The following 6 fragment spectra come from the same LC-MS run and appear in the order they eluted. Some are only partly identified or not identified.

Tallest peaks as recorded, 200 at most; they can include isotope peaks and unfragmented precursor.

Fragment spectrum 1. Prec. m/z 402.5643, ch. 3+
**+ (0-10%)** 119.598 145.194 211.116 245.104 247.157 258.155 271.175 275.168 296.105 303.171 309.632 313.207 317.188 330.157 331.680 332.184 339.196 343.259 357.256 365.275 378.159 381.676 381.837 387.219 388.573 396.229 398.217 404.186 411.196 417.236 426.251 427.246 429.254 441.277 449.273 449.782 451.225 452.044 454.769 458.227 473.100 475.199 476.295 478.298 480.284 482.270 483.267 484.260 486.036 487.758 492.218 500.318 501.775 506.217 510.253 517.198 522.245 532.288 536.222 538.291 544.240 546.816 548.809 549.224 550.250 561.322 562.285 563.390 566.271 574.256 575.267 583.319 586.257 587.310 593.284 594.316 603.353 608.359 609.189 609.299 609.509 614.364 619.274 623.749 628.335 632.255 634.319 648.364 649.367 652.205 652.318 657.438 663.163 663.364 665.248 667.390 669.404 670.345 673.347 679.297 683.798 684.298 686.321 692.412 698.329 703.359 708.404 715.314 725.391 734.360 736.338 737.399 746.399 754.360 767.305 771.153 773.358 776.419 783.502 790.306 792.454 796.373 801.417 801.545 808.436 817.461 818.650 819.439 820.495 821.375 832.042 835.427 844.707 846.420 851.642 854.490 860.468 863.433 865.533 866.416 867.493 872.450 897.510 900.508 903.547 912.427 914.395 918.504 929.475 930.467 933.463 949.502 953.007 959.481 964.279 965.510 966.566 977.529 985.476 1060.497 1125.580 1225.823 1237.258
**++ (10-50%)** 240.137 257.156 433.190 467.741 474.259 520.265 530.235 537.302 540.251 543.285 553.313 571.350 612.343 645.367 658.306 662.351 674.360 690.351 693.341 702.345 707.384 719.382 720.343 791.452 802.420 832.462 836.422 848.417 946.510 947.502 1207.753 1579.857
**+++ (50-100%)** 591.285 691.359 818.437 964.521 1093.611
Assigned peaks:
ion	m/z
y2	275.168
y8-17^2	474.259
y4	537.302
y9-17^2	538.291
y9^2	546.816
p^2	603.353
y5-18	634.319
y5	652.318
b6	669.404
y6	808.436
b7	832.462
y7-17	848.417
y8-18	946.510
y8	964.521
Putative peptide: IKVGRDYVQK
Probability: 25%
Next best: another sequence or form, probability 75%

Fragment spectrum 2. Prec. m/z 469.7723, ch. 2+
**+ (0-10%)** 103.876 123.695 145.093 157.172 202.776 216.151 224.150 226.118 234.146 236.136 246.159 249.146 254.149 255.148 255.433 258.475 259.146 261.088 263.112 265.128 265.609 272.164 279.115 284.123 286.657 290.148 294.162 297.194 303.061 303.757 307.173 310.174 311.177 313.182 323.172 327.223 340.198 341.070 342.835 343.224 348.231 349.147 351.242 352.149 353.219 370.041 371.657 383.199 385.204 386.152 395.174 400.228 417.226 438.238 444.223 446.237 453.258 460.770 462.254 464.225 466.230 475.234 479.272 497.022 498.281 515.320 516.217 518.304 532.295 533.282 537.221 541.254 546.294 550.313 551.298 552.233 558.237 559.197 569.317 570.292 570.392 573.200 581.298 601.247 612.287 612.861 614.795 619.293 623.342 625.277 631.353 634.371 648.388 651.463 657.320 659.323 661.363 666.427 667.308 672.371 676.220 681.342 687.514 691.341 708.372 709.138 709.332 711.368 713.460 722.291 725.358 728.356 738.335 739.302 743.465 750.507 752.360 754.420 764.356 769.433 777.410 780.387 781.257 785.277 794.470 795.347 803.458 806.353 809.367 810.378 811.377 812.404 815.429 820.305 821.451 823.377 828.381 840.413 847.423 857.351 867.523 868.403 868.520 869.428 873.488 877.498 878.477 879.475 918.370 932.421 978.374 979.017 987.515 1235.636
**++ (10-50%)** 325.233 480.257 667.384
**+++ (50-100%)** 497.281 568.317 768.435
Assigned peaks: no assignments
Putative peptide: none found

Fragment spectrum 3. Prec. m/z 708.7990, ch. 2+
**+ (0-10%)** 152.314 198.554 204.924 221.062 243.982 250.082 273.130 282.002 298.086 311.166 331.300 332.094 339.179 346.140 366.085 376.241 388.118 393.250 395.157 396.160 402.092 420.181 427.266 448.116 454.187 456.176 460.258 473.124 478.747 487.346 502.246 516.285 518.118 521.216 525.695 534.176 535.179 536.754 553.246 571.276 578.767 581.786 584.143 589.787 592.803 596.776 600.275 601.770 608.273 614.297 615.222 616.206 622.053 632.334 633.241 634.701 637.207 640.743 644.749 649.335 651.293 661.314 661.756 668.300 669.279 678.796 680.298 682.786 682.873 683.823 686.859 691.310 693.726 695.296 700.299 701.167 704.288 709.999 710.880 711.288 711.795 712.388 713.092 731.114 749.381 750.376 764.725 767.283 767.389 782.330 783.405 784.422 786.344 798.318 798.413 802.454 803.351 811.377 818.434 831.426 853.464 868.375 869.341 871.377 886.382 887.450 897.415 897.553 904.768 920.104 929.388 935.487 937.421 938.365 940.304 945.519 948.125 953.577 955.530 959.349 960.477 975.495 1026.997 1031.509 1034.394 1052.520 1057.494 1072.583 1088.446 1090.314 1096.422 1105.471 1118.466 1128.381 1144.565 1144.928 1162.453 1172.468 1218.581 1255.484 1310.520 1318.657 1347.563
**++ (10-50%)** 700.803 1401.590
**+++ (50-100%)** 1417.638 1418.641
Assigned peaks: no assignments
Putative peptide: unidentified

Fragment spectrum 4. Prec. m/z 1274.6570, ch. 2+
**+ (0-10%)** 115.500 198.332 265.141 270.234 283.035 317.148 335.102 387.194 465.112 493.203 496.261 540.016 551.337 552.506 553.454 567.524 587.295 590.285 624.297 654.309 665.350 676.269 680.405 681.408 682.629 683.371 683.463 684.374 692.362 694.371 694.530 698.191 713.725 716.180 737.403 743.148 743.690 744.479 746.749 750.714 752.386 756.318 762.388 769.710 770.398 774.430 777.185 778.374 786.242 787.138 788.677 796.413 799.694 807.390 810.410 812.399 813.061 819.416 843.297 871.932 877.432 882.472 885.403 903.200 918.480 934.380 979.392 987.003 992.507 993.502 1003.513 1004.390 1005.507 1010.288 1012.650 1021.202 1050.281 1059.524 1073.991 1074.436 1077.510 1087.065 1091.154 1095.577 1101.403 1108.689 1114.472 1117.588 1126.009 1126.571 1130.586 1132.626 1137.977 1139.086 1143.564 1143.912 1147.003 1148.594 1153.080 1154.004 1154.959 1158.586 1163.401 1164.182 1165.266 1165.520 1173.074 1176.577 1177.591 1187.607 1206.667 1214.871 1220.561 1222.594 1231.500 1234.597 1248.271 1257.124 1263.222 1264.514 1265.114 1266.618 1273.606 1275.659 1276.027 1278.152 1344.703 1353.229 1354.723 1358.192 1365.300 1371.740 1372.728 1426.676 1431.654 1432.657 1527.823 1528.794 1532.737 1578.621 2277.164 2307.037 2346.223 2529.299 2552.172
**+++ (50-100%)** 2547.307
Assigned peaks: no assignments
Putative peptide: no peptide assigned

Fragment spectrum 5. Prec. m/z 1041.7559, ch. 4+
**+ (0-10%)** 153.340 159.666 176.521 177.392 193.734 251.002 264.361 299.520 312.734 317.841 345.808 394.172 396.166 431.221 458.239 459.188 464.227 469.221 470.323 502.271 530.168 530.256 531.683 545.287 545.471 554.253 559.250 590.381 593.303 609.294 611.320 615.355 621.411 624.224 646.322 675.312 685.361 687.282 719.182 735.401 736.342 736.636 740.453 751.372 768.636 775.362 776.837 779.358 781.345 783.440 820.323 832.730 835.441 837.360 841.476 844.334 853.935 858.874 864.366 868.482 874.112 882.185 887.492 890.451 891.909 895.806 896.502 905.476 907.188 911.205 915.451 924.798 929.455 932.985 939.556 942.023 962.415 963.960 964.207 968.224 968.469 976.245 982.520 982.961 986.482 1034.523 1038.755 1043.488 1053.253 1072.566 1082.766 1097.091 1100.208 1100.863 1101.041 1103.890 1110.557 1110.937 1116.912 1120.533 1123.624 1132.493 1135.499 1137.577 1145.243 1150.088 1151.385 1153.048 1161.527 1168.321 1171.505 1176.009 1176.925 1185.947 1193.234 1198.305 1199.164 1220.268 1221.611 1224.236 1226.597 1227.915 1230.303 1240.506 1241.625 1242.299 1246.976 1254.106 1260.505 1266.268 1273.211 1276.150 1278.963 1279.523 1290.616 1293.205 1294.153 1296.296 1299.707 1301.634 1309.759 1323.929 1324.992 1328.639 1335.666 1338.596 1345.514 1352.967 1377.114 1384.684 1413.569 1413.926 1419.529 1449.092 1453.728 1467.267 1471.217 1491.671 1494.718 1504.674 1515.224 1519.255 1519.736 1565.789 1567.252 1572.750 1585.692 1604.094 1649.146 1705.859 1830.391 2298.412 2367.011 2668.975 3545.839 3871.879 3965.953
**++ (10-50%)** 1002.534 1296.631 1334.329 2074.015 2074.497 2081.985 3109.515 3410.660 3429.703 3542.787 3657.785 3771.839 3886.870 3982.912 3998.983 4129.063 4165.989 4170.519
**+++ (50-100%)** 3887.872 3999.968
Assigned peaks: no assignments
Putative peptide: not identified

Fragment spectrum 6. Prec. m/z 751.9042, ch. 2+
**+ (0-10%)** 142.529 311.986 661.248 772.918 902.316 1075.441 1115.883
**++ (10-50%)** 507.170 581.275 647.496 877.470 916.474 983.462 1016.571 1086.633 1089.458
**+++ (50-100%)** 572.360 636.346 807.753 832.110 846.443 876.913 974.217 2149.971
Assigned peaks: no assignments
Putative peptide: no confident match

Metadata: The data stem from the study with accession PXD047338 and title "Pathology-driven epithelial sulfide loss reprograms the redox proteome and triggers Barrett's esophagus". Sample species: Homo sapiens. The sample: material: esophageal biopsy. The digestion used trypsin. The instrument in this experiment was timsTOF Pro 2.